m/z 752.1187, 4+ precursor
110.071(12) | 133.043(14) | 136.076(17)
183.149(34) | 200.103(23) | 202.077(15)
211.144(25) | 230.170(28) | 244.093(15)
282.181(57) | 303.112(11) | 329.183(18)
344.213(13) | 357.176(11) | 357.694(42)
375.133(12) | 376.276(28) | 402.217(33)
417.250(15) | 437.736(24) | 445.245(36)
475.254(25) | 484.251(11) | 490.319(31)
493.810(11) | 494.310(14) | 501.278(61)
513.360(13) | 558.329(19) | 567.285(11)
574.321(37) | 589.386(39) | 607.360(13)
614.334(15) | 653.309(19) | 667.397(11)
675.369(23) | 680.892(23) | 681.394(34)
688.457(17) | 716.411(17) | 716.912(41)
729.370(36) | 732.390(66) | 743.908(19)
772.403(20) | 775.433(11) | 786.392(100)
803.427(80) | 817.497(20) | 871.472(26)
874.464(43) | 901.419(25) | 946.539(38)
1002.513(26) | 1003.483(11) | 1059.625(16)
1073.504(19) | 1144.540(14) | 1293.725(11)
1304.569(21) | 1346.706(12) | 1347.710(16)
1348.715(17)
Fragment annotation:
m/z 501.278: y4
m/z 729.370: y6
m/z 786.392: y7
m/z 901.419: y8
m/z 1073.504: y10
m/z 1144.540: y11
m/z 1304.569: y12
m/z 344.213: b1
m/z 475.254: b2
m/z 574.321: b3
m/z 675.369: b4
m/z 732.390: b5
m/z 803.427: b6
m/z 874.464: b7
m/z 484.251: y4-NH3
m/z 775.433: a6
m/z 200.103: GAA internal
m/z 244.093: DGA internal
m/z 303.112: C[+57.0215]AA internal
m/z 329.183: VTGA internal
m/z 357.176: DGAI internal
m/z 375.133: QMD internal
m/z 133.043: immonium C(cam)
m/z 230.170: intact tag
Top candidate: [+229.1629]-NMVTGAAQMDGAILVC[+57.0215]AATDGPMPQTR
ID confidence: 99%
Chemical formula: C121[13C]4H210N35[15N]O41S4 | Theoretical neutral mass: 3004.4442 Da | Error: +0.5 ppm | Matched intensity: 45% | Cleavages seen: 14 of 26 | Neutral mass: 3004.446 Da

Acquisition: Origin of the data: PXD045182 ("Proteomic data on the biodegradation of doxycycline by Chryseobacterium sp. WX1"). organism=Chryseobacterium sp. P567. Conditions of this sample: strain: WX1; material: cells; time: 24 h; medium: doxycycline degradation medium. The proteins were cleaved with trypsin. Data were collected with HCD fragmentation on Orbitrap Exploris 480.